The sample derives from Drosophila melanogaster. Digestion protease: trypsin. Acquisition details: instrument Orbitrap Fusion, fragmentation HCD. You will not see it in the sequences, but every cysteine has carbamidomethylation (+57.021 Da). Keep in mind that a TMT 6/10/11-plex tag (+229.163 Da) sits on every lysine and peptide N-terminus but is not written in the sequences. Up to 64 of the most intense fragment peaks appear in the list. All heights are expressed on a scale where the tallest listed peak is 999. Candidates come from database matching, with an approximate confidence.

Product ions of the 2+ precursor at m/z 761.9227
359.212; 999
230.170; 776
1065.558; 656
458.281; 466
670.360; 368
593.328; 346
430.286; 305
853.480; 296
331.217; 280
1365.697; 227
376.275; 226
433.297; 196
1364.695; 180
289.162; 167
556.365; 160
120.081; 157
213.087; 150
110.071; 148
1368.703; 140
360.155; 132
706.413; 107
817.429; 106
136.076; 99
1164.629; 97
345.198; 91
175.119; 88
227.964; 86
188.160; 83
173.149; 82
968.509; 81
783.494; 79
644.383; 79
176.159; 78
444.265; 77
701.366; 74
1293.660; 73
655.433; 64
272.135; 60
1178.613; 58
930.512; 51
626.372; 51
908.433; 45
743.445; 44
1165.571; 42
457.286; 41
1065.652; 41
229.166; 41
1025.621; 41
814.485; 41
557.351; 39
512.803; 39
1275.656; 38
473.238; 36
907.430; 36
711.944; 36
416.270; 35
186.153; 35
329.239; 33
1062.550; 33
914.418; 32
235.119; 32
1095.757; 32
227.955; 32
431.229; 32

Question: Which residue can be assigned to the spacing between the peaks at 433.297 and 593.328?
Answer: A residue mass of 160.031, that of cysteine (C) with carbamidomethylation, matches the observed gap of 160.031.

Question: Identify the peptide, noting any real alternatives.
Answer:
1. EVPDFLCGK - 99%

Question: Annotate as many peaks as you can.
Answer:
immonium F 120.08
PD internal 213.09
intact tag 230.17
a1 331.22
y4-NH3²⁺ 345.20
b1 359.21
PDF internal 360.16
y1 376.28
y2-NH3 416.27
a2 430.29
y2 433.30
b2 458.28
PDFL internal 473.24
y3 593.33
b4 670.36
y4 706.41
b5 817.43
y5 853.48
b6 930.51
y6 968.51
y7 1065.56
y8 1164.63